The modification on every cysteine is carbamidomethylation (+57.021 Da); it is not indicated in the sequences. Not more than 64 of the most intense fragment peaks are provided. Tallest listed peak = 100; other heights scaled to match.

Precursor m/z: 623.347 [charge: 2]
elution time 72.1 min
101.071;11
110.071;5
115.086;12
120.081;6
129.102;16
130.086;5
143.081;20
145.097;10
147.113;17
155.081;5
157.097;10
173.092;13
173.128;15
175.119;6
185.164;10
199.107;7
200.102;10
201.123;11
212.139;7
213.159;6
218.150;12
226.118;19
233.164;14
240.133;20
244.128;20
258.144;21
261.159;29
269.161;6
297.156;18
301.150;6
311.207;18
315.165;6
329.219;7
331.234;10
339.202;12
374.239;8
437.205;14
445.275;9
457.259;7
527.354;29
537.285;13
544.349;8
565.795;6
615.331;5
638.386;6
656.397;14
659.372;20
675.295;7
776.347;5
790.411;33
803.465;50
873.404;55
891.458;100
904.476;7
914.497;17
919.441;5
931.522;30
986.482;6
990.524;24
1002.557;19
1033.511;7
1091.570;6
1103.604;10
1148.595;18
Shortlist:
1. AATAQFEPVLAK: very high, 99%
Mods: none
Elemental formula: C57H92N14O17
Monoisotopic mass: 1244.6765 Da
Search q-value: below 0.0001
Neutral mass: 1244.679 Da
Order taken from the database: P8-V9
Fragment matches:
101.071;11 = imm(Q)
110.071;5 = ?
115.086;12 = a2
120.081;6 = imm(F)
129.102;16 = y1-H2O
130.086;5 = y1-NH3
143.081;20 = b2
145.097;10 = ?
147.113;17 = y1
155.081;5 = ?
157.097;10 = ?
173.092;13 = ?
173.128;15 = ?
175.119;6 = ?
185.164;10 = ?
199.107;7 = ?
200.102;10 = ?
201.123;11 = y2-NH3
212.139;7 = ?
213.159;6 = ?
218.150;12 = y2
226.118;19 = b3-H2O
233.164;14 = ?
240.133;20 = ?
244.128;20 = b3
258.144;21 = ?
261.159;29 = ?
269.161;6 = ?
297.156;18 = b4-H2O
301.150;6 = TAQ internal
311.207;18 = ?
315.165;6 = b4
329.219;7 = ?
331.234;10 = y3
339.202;12 = ?
374.239;8 = ?
437.205;14 = ?
445.275;9 = ?
457.259;7 = y8-H2O++
527.354;29 = y5
537.285;13 = ?
544.349;8 = ?
565.795;6 = ?
615.331;5 = ?
638.386;6 = y6-H2O
656.397;14 = y6
659.372;20 = ?
675.295;7 = ?
776.347;5 = ?
790.411;33 = ?
803.465;50 = y7
873.404;55 = ?
891.458;100 = ?
904.476;7 = ?
914.497;17 = y8-NH3
919.441;5 = ?
931.522;30 = y8
986.482;6 = ?
990.524;24 = ?
1002.557;19 = y9
1033.511;7 = ?
1091.570;6 = ?
1103.604;10 = y10
1148.595;18 = ?
Probably mixed in: VGTVTMDVAGAVK/2 at m/z 624.34, with b2 157.097, b3 258.144, y4 374.239, y5 445.275, y7 659.372, y8 790.411, y9 891.458, y10 990.524, y11 1091.570, y12 1148.595

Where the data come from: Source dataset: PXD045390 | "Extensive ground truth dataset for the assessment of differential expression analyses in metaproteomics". Peptides were produced with trypsin as the protease. Precursors were fragmented using HCD; instrument: Orbitrap Exploris 480.